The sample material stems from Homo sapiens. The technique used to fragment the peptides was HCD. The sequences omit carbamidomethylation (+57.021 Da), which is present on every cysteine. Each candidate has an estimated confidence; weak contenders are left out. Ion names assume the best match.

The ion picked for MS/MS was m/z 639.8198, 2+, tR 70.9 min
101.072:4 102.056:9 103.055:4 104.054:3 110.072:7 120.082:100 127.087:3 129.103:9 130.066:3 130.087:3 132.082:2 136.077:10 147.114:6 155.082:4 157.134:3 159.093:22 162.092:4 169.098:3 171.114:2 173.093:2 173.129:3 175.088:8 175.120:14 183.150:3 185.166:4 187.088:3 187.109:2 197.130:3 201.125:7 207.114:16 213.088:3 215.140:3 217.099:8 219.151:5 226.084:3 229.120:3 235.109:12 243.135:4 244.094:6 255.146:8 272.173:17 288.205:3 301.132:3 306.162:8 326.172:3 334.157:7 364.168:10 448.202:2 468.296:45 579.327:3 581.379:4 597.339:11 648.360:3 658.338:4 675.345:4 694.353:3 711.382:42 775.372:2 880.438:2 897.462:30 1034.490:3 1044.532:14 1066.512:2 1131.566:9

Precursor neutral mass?
1277.625 Da, which is the difference m/z − 1.00728 multiplied by 2.

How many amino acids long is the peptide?
Peptide length = 10 residues.

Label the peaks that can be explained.
102.056 (immonium E), 120.082 (immonium F), 159.093 (immonium W), 175.120 (y_1+), 197.130 (internal-PV), 207.114 (a_2+), 217.099 (b_2-H2O+), 226.084 (internal-NE-H2O), 235.109 (b_2+), 244.094 (internal-NE), 255.146 (y_2-NH3+), 272.173 (y_2+), 301.132 (internal-WN), 306.162 (internal-FW-CO), 326.172 (internal-EPV), 334.157 (internal-FW), 364.168 (b_3-H2O+), 448.202 (internal-FWN), 468.296 (y_4+), 579.327 (y_5-H2O+), 597.339 (y_5+), 694.353 (y_6-NH3+), 711.382 (y_6+), 880.438 (y_7-NH3+), 897.462 (y_7+), 1044.532 (y_8+), 1131.566 (y_9+)

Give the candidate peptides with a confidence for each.
FSFWNEPVPR
How sure: near certain, 99%

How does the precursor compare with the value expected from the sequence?
Computed m/z 639.8169, giving +4.5 ppm error.

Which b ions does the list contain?
b2.

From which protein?
Protein NipSnap homolog 2 (NIPSNAP2, O75323), residues 172 to 181.